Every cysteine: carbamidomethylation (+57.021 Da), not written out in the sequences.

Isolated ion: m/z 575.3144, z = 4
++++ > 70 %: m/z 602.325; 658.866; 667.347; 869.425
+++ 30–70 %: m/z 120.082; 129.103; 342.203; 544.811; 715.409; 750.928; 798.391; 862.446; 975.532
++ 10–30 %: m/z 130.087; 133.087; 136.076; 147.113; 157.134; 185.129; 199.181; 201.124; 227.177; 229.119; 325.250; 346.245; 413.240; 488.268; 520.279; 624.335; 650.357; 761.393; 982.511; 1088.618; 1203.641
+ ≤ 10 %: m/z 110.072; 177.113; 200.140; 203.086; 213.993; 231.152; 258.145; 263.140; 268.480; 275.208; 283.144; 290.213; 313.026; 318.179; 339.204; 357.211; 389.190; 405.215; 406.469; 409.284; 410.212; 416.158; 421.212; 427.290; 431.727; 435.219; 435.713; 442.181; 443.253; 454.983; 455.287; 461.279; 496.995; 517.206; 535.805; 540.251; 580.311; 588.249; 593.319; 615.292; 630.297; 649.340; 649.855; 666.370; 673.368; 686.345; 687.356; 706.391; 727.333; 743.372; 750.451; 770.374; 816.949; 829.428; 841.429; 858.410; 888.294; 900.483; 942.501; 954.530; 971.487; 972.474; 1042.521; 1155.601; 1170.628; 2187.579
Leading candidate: KEVYFMAIIDILTHYDAKK
How sure: 99%
Calculated mass: 2297.2130 Da | Cleavages seen: 16 of 18 | Protein match: Phosphatidylinositol 5-phosphate 4-kinase type-2 alpha (PIP4K2A, P48426) | Location: 350-368 | Taxon: Homo sapiens | Observed mass: 2297.228 Da
Assigned peaks:
ion	m/z
y11²⁺	658.866
b5	667.347
y10²⁺	602.325
b7	869.425
y7	862.446
b6	798.391
y1-H2O	129.103
y8	975.532
y12²⁺	715.409
y9²⁺	544.811
y13²⁺	750.928
Imm-F	120.082
internal-IID	342.203
b8	982.511
b4	520.279
y1	147.113
internal-EV	229.119
y6	761.393
internal-EV-CO	201.124
internal-II-CO	199.181
y10	1203.641
y3	346.245
y5	624.335
y8²⁺	488.268
internal-AI-CO	157.134
Imm-Y	136.076
y9	1088.618
y1-NH3	130.087
internal-II	227.177
internal-AI	185.129
internal-AIID	413.240
y11-NH3²⁺	650.357
y11-H2O²⁺	649.855
a7	841.429
y7²⁺	431.727
y10-H2O²⁺	593.319
internal-AK	200.140
internal-MA	203.086
internal-IIDI	455.287
internal-DILT	443.253
internal-VYF	410.212
y9-H2O²⁺	535.805
b3-H2O	339.204
b3	357.211
b7²⁺	435.219
b2	258.145
b5-H2O	649.340
internal-THYD	517.206
internal-HYD	416.158
y2	275.208
internal-YFM	442.181
Imm-H	110.072
internal-VY	263.140

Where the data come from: This sample is of Homo sapiens origin. The proteins underwent trypsin digestion. Fragmentation technique: HCD.